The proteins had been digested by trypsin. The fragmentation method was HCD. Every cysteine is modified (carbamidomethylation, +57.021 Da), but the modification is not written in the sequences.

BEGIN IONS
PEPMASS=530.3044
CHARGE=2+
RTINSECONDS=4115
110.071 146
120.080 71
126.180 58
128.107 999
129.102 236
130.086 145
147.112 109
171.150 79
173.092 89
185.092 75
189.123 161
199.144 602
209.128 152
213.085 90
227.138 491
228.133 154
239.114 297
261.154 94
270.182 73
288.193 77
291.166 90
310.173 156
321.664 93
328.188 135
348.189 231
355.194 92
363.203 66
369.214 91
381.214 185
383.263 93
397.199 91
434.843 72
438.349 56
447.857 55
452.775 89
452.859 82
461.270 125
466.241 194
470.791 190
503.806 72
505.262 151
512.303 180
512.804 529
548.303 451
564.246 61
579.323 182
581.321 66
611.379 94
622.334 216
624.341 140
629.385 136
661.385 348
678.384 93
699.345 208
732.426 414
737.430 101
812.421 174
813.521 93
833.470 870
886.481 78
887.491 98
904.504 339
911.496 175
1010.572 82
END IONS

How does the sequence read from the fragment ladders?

Given a precursor m/z of 530.3044 and a charge of 2+, the neutral mass equals 1058.594 Da.

In the y series, reading runs from the C-terminus and begins at water plus a proton (19.018):
y1 147.112: +128.094 = K
y2 261.154: +114.042 = N
y3 348.189: +87.035 = S
y4 461.270: +113.081 = L/I
y5 548.303: +87.033 = S
y6 661.385: +113.082 = L/I
y7 732.426: +71.041 = A
y8 833.470: +101.044 = T
y9 904.504: +71.034 = A
Last y ion to MH+: 155.10 = L/I with the terminal +42.01

Take a proton (1.007) as the start and read the b series from the N-terminus:
b? 227.138: +226.131 = residues not identified by this step
b? 328.188: +101.050 = T
b? 512.303: +184.115 = a gap (could be A + L/I, in either order)

(+42.01)-LATALSLSNK, calculated mass 1058.597 Da, is the peptide that was matched. Note that the steps do not separate L from I.

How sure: 0.99
Annotated peaks: 128.107 a1, 833.470 y8, 199.144 a2, 227.138 b2, 548.303 y5, 732.426 y7, 661.385 y6, 904.504 y9, 129.102 y1-H2O, 348.189 y3, 381.214 b4-H2O, 512.303 b5, 310.173 b3-H2O, 209.128 b2-H2O, 130.086 y1-NH3, 328.188 b3, 461.270 y4, 147.112 y1, 887.491 y9-NH3, 261.154 y2, 173.092 internal AT, 581.321 b6-H2O